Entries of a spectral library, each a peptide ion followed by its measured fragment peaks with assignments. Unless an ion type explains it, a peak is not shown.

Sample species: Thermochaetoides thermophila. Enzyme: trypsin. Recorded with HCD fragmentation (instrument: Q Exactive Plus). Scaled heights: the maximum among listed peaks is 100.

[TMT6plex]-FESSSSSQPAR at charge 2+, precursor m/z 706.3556
158.092 9 (y(1)-NH3)
175.119 66 (y(1))
229.130 12 (y(2)-NH3)
230.170 97 (cleaved tag)
326.182 81 (y(3)-NH3)
343.209 35 (y(3))
349.244 24 (a(1))
377.238 36 (b(1))
478.287 16 (a(2))
506.281 51 (b(2))
558.297 11 (y(5))
593.314 16 (b(3))
680.344 19 (b(4))
697.350 53 (precursor-H2O^2)
732.364 18 (y(7))
767.377 23 (b(5))
819.397 22 (y(8))
836.399 10 (b(6)-H2O)
854.411 30 (b(6))
906.428 84 (y(9))
923.431 21 (b(7)-H2O)
941.443 40 (b(7))
1035.471 75 (y(10))
1041.504 28 (a(8))
1051.490 20 (b(8)-H2O)
1069.500 100 (b(8))
1237.580 27 (b(10))
Conf.: 0.99

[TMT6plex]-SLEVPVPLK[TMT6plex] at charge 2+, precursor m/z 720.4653
230.169 31 (cleaved tag)
289.206 4 (a(1))
317.201 15 (b(1))
376.274 28 (y(1))
402.290 5 (a(2))
430.285 14 (b(2))
531.333 11 (a(3))
559.327 89 (b(3))
586.411 100 (y(3))
630.401 13 (a(4))
658.396 72 (b(4))
685.480 7 (y(4))
711.461 8 (precursor-H2O^2)
755.449 10 (b(5))
782.532 91 (y(5))
826.524 7 (a(6))
854.517 32 (b(6))
881.600 16 (y(6))
1010.645 7 (y(7))
1064.655 4 (b(8))
1123.728 5 (y(8))
Conf.: 0.99